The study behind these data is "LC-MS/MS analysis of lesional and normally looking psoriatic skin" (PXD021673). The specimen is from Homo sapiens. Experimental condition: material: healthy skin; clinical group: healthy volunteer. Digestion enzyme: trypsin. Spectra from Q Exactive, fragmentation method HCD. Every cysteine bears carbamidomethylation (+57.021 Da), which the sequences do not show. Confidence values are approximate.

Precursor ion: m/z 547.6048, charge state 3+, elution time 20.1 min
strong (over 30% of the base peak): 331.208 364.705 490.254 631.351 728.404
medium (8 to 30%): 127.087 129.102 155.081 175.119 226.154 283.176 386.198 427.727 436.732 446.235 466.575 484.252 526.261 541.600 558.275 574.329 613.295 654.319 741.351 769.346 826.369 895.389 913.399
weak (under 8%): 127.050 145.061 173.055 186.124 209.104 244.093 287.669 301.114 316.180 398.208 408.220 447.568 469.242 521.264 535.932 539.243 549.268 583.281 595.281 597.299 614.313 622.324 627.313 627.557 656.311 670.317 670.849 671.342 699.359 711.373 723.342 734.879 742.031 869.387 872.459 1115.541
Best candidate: GDAGPKGADGSPGKDGVR - secure
Elemental formula: C66H109N23O26; Calculated mass: 1639.7914 Da; Precursor error: +0.7 ppm; Matched intensity: 82%; Backbone bonds with an ion: 15 of 17; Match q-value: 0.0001; Protein match: Collagen alpha-1(I) chain (COL1A1, P02452); Organism: Homo sapiens
Fragment assignments:
* 364.705 = y7^2+
* 728.404 = y7
* 631.351 = y6
* 331.208 = y3
* 490.254 = y16^3+
* 446.235 = y4
* 913.399 = b11
* 541.600 = parent-18^3+
* 175.119 = y1
* 826.369 = b10
* 769.346 = b9
* 226.154 = PK internal
* 436.732 = y9^2+
* 127.087 = GP-28 internal
* 155.081 = GP internal
* 283.176 = GPK internal
* 574.329 = y5
* 526.261 = b6
* 427.727 = y9-18^2+
* 895.389 = b11-18
* 466.575 = y15^3+
* 654.319 = b8
* 558.275 = y12^2+
* 741.351 = a9
* 670.849 = y14^2+
* 173.055 = b2
* 699.359 = y15^2+
* 583.281 = b7
* 287.669 = y5^2+
* 408.220 = y8^2+
* 244.093 = b3
* 145.061 = a2
* 301.114 = b4
* 734.879 = y16^2+
* 186.124 = KG internal
* 872.459 = y9
* 622.324 = y13^2+
* 1115.541 = y12
* 316.180 = y6^2+
* 549.268 = y12-18^2+
* 711.373 = y7-17
* 469.242 = PKGAD internal